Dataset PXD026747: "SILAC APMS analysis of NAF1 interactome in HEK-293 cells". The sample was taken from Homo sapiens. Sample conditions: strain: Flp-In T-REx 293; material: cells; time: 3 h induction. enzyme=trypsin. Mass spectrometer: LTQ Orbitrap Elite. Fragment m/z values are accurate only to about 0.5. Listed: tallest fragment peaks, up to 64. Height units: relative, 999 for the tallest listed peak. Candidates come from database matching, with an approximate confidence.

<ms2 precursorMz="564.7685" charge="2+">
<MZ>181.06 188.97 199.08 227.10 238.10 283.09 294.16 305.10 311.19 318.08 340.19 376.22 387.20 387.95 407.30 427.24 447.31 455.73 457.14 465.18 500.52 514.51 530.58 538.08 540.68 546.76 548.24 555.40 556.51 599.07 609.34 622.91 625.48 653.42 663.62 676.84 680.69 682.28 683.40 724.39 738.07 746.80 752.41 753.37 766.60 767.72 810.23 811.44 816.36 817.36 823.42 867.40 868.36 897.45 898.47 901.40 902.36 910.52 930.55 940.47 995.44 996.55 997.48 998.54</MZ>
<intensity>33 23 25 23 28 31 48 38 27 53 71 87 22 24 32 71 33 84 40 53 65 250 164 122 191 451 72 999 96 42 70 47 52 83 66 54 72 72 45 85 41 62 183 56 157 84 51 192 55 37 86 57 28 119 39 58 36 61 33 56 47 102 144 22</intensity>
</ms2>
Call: MGESDDSILR[+6.0201]
Estimated confidence: 0.99
Elemental formula: C38[13C]6H75N13O19S | Calculated mass: 1127.5224 Da | Mass error: +0.0 ppm | Matched intensity: 31% | Backbone bonds with an ion: 8 of 9 | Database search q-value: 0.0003 | Residues the ladder does not order: D6-S7
Fragment annotation: [(555.40, "prec-H2O^2"), (811.44, "y7"), (997.48, "y9"), (724.39, "y6"), (609.34, "y5"), (940.47, "y8"), (318.08, "b3"), (294.16, "y2"), (181.06, "y1"), (407.30, "y3"), (188.97, "b2"), (387.20, "b4-H2O"), (998.54, "y9+i")]